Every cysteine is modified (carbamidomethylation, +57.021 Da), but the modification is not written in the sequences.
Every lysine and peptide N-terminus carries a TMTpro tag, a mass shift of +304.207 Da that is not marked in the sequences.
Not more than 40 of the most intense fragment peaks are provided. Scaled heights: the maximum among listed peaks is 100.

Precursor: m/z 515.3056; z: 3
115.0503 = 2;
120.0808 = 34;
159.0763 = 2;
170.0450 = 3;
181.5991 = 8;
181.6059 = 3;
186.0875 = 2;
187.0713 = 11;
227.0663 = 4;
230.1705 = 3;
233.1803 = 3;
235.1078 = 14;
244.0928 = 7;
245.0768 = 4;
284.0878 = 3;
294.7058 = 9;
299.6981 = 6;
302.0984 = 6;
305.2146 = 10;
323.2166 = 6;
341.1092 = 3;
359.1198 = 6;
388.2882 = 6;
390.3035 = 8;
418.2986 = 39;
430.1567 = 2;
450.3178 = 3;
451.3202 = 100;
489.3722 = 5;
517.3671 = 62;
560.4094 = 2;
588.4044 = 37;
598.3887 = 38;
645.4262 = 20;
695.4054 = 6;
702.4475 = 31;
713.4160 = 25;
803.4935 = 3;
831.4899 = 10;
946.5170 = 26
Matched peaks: 451.32 y1; 517.37 b2; 418.30 b1; 598.39 y2; 588.40 b3; 120.08 imm(F); 702.45 b5; 946.52 b7; 713.42 y3; 645.43 b4; 187.07 GE internal; 305.21 whole tag; 831.49 b6; 390.30 a1; 244.09 GGE internal; 359.12 GGED internal; 299.70 y2^2; 302.10 GED internal; 695.41 y3-H2O; 489.37 a2; 245.08 ED internal; 227.07 ED-H2O internal; 803.49 a6; 284.09 GED-H2O internal; 560.41 a3; 186.09 AGG internal; 115.05 GG internal; 159.08 GE-CO internal
Leading candidate: LVAGGEDFK
Conf.: 0.99
Mods: only the fixed ones
Chemical formula: C58[13C]14H116N12[15N]4O20
Precursor error: +3.0 ppm
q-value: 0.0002
Species: Mus musculus
Order not shown by the fragments: none

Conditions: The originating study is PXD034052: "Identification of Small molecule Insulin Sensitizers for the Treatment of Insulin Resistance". Biological source: Mus musculus. Reduction, alkylation, SP3 cleanup, trypsin/Lys-C digestion, TMTpro-16plex labelling, pooling, basic pH reverse-phase fractionation (24 fractions, 12 analysed), stage-tip desalting, LC-MS/MS on Orbitrap Eclipse. Experimental condition: multiplex: pooled TMTpro-16plex channels of mixed experimental conditions. Proteins were cut into peptides with trypsin. MS instrument: Orbitrap Eclipse | fragmentation: HCD.